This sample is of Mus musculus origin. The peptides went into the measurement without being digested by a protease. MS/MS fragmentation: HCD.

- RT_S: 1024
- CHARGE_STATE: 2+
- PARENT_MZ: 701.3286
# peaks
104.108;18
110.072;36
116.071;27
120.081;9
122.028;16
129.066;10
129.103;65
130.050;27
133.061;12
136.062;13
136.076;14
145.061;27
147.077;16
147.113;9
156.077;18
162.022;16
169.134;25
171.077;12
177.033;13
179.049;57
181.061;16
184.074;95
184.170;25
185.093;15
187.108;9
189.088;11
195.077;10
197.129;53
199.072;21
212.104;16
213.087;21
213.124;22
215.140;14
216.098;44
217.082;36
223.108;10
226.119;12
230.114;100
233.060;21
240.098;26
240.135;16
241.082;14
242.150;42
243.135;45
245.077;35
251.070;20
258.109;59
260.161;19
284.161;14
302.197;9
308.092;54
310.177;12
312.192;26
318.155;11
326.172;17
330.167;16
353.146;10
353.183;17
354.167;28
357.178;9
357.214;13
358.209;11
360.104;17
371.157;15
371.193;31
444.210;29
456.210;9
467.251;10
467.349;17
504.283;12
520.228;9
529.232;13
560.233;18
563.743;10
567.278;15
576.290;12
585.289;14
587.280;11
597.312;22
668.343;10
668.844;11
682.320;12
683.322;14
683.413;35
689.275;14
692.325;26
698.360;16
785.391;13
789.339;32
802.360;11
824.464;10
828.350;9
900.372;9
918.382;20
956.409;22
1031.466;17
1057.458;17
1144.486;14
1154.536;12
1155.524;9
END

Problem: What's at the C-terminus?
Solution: Residue: asparagine (N).

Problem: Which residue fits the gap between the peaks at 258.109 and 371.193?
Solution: It works out to 113.084, which fits leucine or isoleucine (L/I) (residue mass 113.084).

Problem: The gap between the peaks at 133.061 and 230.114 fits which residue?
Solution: With a residue mass of 97.053, proline (P) matches the gap of 97.053.

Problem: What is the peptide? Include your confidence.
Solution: QEILESDGKGDPN
Match confidence: high

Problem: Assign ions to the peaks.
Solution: 230.114 is y2 | 258.109 is b2 | 789.339 is y8 | 371.193 is b3 | 354.167 is b3-17 | 692.325 is p-18^2 | 240.098 is b2-18 | 213.087 is y2-17 | 918.382 is y9 | 1031.466 is y10 | 353.183 is b3-18 | 212.104 is y2-18 | 330.167 is internal LES | 241.082 is b2-17 | 683.322 is b6-17 | 133.061 is y1 | 1154.536 is b11-18 | 587.280 is y6 | 467.251 is b4-17 | 1155.524 is b11-17 | 900.372 is y9-18

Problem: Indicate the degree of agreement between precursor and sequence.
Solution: Expected m/z 701.3283; deviation +0.5 ppm.

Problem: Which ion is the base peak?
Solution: The peak at m/z 230.114 comes from y2, that is, the last 2 residues (PN), charge 1+.

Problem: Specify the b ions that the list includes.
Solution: b2 and b3.